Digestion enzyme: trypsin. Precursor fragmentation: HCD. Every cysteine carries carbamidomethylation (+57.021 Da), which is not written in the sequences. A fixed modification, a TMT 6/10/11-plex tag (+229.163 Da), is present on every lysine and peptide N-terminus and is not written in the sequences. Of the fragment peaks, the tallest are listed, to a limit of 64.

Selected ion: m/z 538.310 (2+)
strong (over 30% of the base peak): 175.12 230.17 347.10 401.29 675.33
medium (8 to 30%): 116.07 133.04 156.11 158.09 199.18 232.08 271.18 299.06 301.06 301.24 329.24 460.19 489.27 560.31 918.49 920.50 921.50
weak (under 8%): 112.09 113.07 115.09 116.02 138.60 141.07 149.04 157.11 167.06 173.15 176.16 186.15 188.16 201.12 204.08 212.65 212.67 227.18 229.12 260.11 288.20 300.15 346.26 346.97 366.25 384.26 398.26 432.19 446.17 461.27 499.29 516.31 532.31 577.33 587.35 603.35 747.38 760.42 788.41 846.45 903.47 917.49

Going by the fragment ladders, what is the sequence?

The precursor has m/z 538.310 and charge 2+, which gives a neutral mass of 1074.605 Da.

From a start of water plus a proton (19.018), the y ions read from the C-terminal end:
y1 175.12: +156.10 = R
y2 288.20: +113.08 = L/I
y3 401.29: +113.09 = L/I
y4 516.31: +115.02 = D
y5 587.35: +71.04 = A
y6 747.38: +160.03 = C(+57.02)
Subtract the last y ion from the whole peptide (MH+): 328.23 = V with the terminal +229.16

b series, read from the N-terminus, starting from a proton (1.007):
b1 329.24: +328.23 = V with the terminal +229.16
b2 489.27: +160.03 = C(+57.02)
b3 560.31: +71.04 = A
b4 675.33: +115.02 = D
b5 788.41: +113.08 = L/I
Delta (MH+ - H2O - last b): 269.19 = a mass that would fit L/I + R

The peptide matched here is VCADLIR; its mass is calculated as 1074.606 Da. The mass differences alone cannot distinguish L from I.

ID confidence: confident
Marked peaks: y1 +R 175.12, y2 +I 288.20, y3 +L 401.29, y4 +D 516.31, y5 +A 587.35, y6 +C 747.38, b1 +V 329.24, b2 +C 489.27, b3 +A 560.31, b4 +D 675.33, b5 +L 788.41, y1-H2O 157.11, y1-NH3 158.09, y2-NH3 271.18, y3-NH3 384.26, y4-NH3 499.29, a1 301.24, a2 461.27, a3 532.31, a5 760.42, LI-CO internal 199.18, DL-CO internal 201.12, CA-CO internal 204.08, LI internal 227.18, DL internal 229.12, CA internal 232.08, ADL internal 300.15, CAD internal 347.10, CADL internal 460.19, imm(R-NH3) 112.09, imm(C(cam)) 133.04, cleaved tag 230.17